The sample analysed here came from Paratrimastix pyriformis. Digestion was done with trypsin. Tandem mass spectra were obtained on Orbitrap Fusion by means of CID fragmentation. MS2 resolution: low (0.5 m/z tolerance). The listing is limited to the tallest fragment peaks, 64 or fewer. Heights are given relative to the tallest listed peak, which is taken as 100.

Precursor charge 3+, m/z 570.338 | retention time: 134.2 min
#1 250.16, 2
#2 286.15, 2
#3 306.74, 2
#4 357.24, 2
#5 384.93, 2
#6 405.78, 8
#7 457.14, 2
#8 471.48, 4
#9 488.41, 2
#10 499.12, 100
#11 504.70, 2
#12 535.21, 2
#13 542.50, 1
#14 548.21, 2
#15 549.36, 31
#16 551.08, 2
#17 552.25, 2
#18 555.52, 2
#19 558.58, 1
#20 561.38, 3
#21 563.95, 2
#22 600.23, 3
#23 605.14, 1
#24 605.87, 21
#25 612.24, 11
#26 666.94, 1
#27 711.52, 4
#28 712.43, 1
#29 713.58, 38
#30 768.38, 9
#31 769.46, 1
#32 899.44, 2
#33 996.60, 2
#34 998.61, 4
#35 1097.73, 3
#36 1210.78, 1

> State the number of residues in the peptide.
A total of 13 residues.

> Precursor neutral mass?
From (m/z − 1.00728) × 3 we get 1707.992 Da.

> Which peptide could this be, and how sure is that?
{"[TMT6plex]-QLEIPMGVLPQVR": "confident"}

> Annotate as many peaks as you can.
250.16 (y4 2+), 357.24 (b4 2+), 384.93 (y7 2+), 405.78 (b5 2+), 499.12 (y9 2+ or y4), 549.36 (b8 2+), 600.23 (b3), 605.87 (b9 2+), 612.24 (y5), 711.52 (y6), 712.43 (y6 isotope), 713.58 (b4), 768.38 (y7 or b12 2+), 899.44 (y8), 996.60 (y9), 998.61 (b7), 1097.73 (b8), 1210.78 (b9)